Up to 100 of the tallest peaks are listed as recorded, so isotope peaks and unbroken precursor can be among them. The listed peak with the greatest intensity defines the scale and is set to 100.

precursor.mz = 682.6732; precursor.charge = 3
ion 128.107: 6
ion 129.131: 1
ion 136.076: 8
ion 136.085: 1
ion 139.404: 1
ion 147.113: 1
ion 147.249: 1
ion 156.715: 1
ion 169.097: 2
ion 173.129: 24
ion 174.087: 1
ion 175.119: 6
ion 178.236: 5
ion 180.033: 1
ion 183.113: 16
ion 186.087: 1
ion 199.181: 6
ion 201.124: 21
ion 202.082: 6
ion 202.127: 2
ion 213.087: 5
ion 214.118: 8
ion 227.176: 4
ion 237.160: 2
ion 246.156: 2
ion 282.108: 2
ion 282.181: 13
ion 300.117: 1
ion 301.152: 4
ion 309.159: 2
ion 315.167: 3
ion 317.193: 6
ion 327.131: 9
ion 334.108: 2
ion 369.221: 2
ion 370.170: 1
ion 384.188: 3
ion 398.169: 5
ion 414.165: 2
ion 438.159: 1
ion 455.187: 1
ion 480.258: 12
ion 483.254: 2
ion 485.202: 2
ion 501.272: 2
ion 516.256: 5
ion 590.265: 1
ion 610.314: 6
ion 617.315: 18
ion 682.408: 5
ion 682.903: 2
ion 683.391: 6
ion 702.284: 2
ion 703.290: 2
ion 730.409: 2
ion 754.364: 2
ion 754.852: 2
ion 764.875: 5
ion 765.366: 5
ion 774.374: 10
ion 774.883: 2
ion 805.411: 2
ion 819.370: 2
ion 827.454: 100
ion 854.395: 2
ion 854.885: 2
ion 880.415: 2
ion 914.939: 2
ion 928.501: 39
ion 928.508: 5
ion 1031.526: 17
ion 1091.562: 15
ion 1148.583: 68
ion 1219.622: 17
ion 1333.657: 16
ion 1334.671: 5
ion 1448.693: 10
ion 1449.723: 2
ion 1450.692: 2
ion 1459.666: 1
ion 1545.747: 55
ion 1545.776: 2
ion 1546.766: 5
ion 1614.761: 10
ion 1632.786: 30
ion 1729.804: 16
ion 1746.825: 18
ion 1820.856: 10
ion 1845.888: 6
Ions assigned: 827.454 y7, 1148.583 y10, 1545.747 y14, 928.501 y8, 1632.786 y15, 173.129 a2, 201.124 b2, 617.315 y5, 1746.825 y16, 1219.622 y11, 1333.657 y12, 1729.804 b16, 183.113 b2-H2O, 1091.562 y9, 282.181 b3-H2O, 480.258 y4, 1448.693 y13, 1614.761 y15-H2O, 327.131 internal-PDN, 136.076 Imm-Y, 214.118 internal-VN, 175.119 y1, 610.314 y11++, 202.082 internal-NS, 1845.888 y17, 317.193 y3, 398.169 internal-PDNA, 1334.671 y12 13C, 213.087 internal-PD, 301.152 internal-VNS, 315.167 internal-TVN, 414.165 internal-NSPD, 282.108 internal-SPD-H2O, 914.939 y17-NH3++, 501.272 b5, 246.156 y2, 309.159 y5++, 880.415 b9-H2O, 202.127 b2 13C, 483.254 b5-H2O, 300.117 internal-SPD, 455.187 internal-PDNAG, 174.087 internal-NS-CO, 186.087 internal-NA
Peptide candidates:
* VTVNSPDNAGYTPLHYAAR - 0.99
PTMs: none | Chemical formula: C90H136N26O29 | Calculated mass: 2044.9967 Da | Error: +0.5 ppm | Explained intensity: 81% | Cleavages seen: 16 of 18 | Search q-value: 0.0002 | Source protein: Ankyrin repeat domain-containing protein 39 (LOC113501502, A0A7E5WCU5)

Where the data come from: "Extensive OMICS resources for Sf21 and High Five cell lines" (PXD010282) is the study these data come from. The study's record names Spodoptera frugiperda and Trichoplusia ni. Cleaved with trypsin. Fragment peaks have been charge-reduced to 1+ wherever their charge could be determined.